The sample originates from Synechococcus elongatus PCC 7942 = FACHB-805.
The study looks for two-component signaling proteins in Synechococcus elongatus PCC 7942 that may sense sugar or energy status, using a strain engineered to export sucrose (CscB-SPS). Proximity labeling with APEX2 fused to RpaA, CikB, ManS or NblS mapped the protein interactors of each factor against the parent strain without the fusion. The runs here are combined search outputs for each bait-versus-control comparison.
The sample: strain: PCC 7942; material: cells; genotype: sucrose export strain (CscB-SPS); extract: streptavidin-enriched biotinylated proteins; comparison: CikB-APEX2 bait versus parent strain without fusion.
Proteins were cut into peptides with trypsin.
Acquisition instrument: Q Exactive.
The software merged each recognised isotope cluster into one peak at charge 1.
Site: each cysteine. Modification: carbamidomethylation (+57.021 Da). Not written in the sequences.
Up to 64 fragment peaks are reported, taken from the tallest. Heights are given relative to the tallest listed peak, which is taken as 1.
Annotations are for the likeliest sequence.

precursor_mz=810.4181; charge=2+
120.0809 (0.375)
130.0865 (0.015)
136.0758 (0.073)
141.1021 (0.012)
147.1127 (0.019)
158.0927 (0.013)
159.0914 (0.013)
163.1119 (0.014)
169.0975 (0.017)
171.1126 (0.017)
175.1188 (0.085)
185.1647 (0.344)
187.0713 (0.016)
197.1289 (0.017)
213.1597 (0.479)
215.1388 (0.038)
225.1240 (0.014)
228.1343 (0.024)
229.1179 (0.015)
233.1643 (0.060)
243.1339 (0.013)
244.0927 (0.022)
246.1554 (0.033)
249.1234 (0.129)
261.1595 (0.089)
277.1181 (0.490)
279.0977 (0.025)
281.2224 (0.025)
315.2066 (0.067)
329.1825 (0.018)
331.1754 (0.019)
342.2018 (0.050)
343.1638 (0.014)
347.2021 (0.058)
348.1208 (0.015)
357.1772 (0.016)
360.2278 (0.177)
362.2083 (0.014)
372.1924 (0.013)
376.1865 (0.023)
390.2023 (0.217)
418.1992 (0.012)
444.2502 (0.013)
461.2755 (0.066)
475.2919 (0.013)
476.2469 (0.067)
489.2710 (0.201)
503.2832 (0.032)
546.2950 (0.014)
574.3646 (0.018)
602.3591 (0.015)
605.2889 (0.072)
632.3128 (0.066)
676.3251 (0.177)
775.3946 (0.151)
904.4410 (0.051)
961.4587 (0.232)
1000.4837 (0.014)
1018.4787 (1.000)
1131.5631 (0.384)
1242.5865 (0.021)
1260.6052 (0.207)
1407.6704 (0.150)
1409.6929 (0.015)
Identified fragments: 120.0809: imm. F, 158.0927: y1-NH3, 171.1126: internal IG, 175.1188: y1, 185.1647: a2, 187.0713: internal GE, 213.1597: b2, 215.1388: internal EI-CO, 225.1240: internal EI-H2O, 228.1343: internal IGG, 229.1179: internal EV, 233.1643: internal LF-CO, 243.1339: internal EI, 244.0927: internal GGE, 246.1554: y2, 249.1234: internal FE-CO, 261.1595: internal LF, 277.1181: internal FE, 343.1638: internal GGEV, 347.2021: y3, 357.1772: internal EIGG, 360.2278: b3, 372.1924: internal LFE-H2O, 390.2023: internal LFE, 461.2755: a4, 476.2469: y4, 489.2710: b4, 503.2832: internal LFEI, 602.3591: b5, 605.2889: y5, 676.3251: y6, 775.3946: y7, 904.4410: y8, 961.4587: y9, 1018.4787: y10, 1131.5631: y11, 1242.5865: y12-H2O, 1260.6052: y12, 1407.6704: y13
Suggested sequence: VLFEIGGEVAEETAR
Confidence: 99%
PTMs: none; Molecular formula: C71H114N18O25; Precursor error: +0.9 ppm; Share of listed intensity explained: 90%; Bond coverage: 13 of 14; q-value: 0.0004; Source protein: Large ribosomal subunit protein uL16 (rplP, Q31L14); Location: 102-116; Species: Synechococcus elongatus; Neutral mass: 1618.822 Da